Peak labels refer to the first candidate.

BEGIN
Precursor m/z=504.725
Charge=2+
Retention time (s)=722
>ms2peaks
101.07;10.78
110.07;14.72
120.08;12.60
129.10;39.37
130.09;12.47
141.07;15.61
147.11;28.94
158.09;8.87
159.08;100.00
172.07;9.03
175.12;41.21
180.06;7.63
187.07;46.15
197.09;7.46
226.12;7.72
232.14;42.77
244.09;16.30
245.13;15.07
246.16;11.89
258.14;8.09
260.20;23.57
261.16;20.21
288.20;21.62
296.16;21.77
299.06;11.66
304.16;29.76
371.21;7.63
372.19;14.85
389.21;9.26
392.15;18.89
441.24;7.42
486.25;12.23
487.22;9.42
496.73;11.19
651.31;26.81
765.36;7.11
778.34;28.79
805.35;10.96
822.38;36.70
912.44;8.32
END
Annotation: 101.07 (imm(Q)) | 120.08 (imm(F)) | 129.10 (y1-H2O) | 130.09 (y1-NH3) | 147.11 (y1) | 159.08 (a2) | 172.07 (int GN) | 187.07 (b2) | 244.09 (b3) | 261.16 (y2) | 371.21 (y3-H2O) | 372.19 (y3-NH3) | 389.21 (y3) | 651.31 (y5) | 765.36 (y6) | 805.35 (y7-NH3) | 822.38 (y7)
Sequence: DAGNFDQNK (0.99)
Modified residues: none | Chemical formula: C41H61N13O17 | Monoisotopic mass: 1007.4308 Da | Intensity explained: 51% | Backbone bonds with an ion: 6 of 8 | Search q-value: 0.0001 | Species: Homo sapiens | Neutral mass: 1007.435 Da

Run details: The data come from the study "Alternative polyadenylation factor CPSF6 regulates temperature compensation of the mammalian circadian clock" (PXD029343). The sample under study is from Homo sapiens. Conditions of this sample: strain: U-2 OS; material: cells. The proteins were cleaved with trypsin. MS instrument: Q Exactive HF | fragmentation: HCD.